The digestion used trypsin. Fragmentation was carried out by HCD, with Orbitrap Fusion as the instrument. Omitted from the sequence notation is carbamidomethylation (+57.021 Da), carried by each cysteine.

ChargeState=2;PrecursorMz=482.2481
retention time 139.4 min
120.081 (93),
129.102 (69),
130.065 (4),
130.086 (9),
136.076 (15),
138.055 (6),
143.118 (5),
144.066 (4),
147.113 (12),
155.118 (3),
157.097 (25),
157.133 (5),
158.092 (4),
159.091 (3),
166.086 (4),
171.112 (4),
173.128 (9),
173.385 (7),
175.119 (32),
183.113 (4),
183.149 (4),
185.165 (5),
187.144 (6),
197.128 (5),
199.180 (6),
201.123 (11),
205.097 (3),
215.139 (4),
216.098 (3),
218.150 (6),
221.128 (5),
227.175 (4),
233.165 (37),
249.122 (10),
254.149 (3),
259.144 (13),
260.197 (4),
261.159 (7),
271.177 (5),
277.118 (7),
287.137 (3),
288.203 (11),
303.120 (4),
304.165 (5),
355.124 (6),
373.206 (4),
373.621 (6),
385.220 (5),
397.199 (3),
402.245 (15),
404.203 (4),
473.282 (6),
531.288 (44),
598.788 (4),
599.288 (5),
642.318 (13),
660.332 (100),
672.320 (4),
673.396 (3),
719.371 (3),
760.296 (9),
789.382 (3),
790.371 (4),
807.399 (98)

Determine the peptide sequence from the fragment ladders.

Precursor at m/z 482.2481 and 2+, hence neutral mass 962.482 Da.

y ions in order from the C-terminus, measured from water plus a proton (19.018):
y1 175.119: +156.101 = R
y2 288.203: +113.084 = L/I
y3 402.245: +114.042 = N
y4 531.288: +129.043 = E
y5 660.332: +129.044 = E
y6 807.399: +147.067 = F
From: last y ion; to: whole peptide (MH+); difference: 156.09 = possibly R, or G + V

b series, reading in from the N-terminus, initial value a proton (1.007):
b? 157.097: +156.090 = possibly R, or G + V
b? 304.165: +147.068 = F
b? 789.382: +485.217 = a gap of unknown composition
Remainder from the last b ion to MH+ minus water: 156.10 = R

Partial sequence: {156.090}FEENLR. Any L could be I.

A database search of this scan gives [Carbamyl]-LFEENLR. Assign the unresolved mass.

156.090: [Carbamyl]-L, 156.090 by calculation
Calculated mass 962.482 Da; observed 962.482 Da.

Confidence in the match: 0.85
Peak annotations: 175.119 y1, 288.203 y2, 402.245 y3, 531.288 y4, 660.332 y5, 807.399 y6, 404.203 y6^2, 157.097 b1, 304.165 b2, 789.382 b6, 158.092 y1-NH3, 271.177 y2-NH3, 385.220 y3-NH3, 642.318 y5-H2O, 790.371 y6-NH3, 129.102 a1, 249.122 FE-CO internal, 277.118 FE internal, 120.081 imm F